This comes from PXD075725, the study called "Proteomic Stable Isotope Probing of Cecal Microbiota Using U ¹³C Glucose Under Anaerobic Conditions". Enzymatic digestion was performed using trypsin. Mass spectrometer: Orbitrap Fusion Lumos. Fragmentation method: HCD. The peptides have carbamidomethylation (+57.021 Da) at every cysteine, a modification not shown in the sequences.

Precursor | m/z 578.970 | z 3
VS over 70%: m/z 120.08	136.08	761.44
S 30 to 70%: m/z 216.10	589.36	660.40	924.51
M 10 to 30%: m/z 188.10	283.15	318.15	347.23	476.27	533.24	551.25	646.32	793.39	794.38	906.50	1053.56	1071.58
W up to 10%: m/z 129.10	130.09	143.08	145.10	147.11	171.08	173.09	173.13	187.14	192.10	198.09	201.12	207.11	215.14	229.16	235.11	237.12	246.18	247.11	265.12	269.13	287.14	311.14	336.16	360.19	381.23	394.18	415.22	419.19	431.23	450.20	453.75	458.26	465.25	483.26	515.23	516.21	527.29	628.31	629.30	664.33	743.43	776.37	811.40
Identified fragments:
Imm-F 120.08
y1-H2O 129.10
y1-NH3 130.09
Imm-Y 136.08
internal-TA-CO 145.10
y1 147.11
internal-TA 173.09
internal-TV-CO 173.13
internal-TI-CO 187.14
a2 188.10
b2-H2O 198.09
internal-TV 201.12
internal-AY-CO 207.11
internal-TI 215.14
b2 216.10
y2-NH3 229.16
internal-AY 235.11
internal-YT-CO 237.12
y2 246.18
internal-YT-H2O 247.11
internal-YT 265.12
b3-H2O 269.13
internal-FY-CO 283.15
b3 287.14
internal-FY 311.14
internal-TAY-H2O 318.15
internal-TAY 336.16
y3 347.23
y7++ 381.23
internal-TALE 415.22
b4 450.20
y8-H2O++ 453.75
y4-H2O 458.26
y4 476.27
y9-H2O++ 527.29
b5-H2O 533.24
b5 551.25
y5 589.36
b6-H2O 646.32
y6 660.40
b6 664.33
y7-H2O 743.43
y7 761.44
b7-H2O 793.39
b7 811.40
y8-H2O 906.50
y8 924.51
y9-H2O 1053.56
y9 1071.58
Sequences that fit: {"NTAYTIFYTALETVK": "confident, 99%"}
PTMs: none | Chemical formula: C81H123N17O25 | Matched intensity: 90% | Measured neutral mass: 1733.888 Da | Residues whose order the peaks leave open: N1-T2